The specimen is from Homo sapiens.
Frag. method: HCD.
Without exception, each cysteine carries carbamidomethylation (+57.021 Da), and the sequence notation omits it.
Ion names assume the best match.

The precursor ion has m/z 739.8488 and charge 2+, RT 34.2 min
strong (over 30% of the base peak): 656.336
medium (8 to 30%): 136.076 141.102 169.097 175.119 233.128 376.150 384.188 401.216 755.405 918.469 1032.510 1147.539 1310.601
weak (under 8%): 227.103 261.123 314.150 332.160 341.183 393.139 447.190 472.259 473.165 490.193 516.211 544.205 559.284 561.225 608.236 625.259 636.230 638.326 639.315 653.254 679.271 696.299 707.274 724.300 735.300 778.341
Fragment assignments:
- 136.08: imm Y
- 141.10: a2
- 169.10: b2
- 175.12: y1
- 227.10: internal PE
- 233.13: internal PY-CO
- 261.12: internal PY
- 314.15: b3-H2O
- 332.16: b3
- 376.15: internal PYD
- 384.19: y3-NH3
- 393.14: internal YDN
- 401.22: y3
- 447.19: b4
- 490.19: internal PYDN
- 544.21: b5-NH3
- 559.28: y5
- 561.23: b5
- 638.33: y6-H2O
- 639.32: y6-NH3
- 653.25: internal PYDNY
- 656.34: y6
- 696.30: a6
- 707.27: b6-NH3
- 724.30: b6
- 755.41: y7
- 918.47: y8
- 1032.51: y9
- 1147.54: y10
- 1310.60: y11
Match: APYDNYVPSAPER
Confidence in the match: 99%
Calculated mass: 1477.6838 Da | Cleavages seen: 9 of 12 | Protein match: Platelet-derived growth factor receptor beta (PDGFRB, P09619) | Residues: 773-785 | Taxon: Homo sapiens | Neutral mass: 1477.683 Da